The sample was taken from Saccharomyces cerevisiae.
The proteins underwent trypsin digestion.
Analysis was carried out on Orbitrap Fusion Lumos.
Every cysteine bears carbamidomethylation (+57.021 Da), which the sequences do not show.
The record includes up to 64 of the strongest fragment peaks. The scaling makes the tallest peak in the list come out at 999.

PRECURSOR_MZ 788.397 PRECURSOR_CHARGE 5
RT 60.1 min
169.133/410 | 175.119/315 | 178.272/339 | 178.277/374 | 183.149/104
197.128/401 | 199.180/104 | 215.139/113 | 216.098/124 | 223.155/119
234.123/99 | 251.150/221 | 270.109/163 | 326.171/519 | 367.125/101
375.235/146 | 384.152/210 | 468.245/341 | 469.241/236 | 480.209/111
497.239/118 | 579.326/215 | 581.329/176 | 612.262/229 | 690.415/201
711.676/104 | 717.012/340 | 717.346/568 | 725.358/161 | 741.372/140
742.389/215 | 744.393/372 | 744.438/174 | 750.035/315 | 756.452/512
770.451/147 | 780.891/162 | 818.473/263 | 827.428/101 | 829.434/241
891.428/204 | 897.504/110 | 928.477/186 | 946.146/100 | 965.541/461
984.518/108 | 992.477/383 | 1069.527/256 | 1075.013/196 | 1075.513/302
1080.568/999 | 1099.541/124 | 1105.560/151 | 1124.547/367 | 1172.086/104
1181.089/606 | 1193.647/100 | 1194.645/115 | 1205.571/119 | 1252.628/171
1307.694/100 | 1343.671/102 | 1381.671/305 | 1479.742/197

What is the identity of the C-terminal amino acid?
Lysine, symbol K.

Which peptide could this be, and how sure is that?
HLTNLYLEDKPEHISQDDVLPVEFLTM[Oxidation]YISYAK, 99%

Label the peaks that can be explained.
223.16: a2+; 251.15: b2+; 326.17: internal PVE; 468.25: y4+; 579.33: b5+; 581.33: y5+; 717.01: b18+++; 717.35: b18+++ iso1; 725.36: b6-NH3+; 742.39: b6+; 744.39: y6+; 750.04: b19+++; 780.89: y13-NH3++; 827.43: y7-CH4SO+; 891.43: y7+; 928.48: y8-CH4SO+; 984.52: b8+; 992.48: y8+; 1075.01: b18++; 1075.51: b18++ iso1; 1099.54: b9+; 1105.56: y9+; 1124.55: b19++; 1172.09: b20-H2O++; 1181.09: b20++; 1252.63: y10+; 1343.67: b23++; 1381.67: y11+

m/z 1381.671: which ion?
The m/z 1381.671 peak is y11+, meaning the last 11 residues (EFLTMYISYAK), charge 1+.

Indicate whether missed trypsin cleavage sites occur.
No, none.

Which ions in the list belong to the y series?
y4, y5, y6, y7, y8, y9, y10 and y11.